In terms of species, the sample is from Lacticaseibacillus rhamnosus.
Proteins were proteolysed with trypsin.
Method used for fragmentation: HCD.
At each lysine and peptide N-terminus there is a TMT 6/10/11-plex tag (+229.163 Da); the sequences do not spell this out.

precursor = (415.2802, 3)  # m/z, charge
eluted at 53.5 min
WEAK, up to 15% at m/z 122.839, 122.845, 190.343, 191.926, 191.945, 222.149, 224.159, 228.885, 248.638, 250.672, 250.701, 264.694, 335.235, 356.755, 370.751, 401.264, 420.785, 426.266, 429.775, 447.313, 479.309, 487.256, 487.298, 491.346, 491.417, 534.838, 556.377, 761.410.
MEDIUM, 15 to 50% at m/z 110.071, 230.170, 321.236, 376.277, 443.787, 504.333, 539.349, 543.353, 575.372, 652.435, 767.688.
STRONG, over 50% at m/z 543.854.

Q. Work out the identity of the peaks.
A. 504.33 (y3) | 575.37 (y4) | 539.35 (b3-NH3) | 376.28 (y1) | 230.17 (whole tag) | 652.44 (b4-NH3) | 335.24 (b4(2+)) | 447.31 (y2) | 224.16 (y2(2+)) | 370.75 (b5(2+)) | 426.27 (b2-NH3) | 222.15 (b2(2+)) | 556.38 (b3)

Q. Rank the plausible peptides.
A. RGLLAGAK
Certainty: very strong, 99%
Competing matches: none

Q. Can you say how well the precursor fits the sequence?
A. Calc. m/z 415.2799, error +0.8 ppm.

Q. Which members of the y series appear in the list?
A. y1, y2, y3 and y4.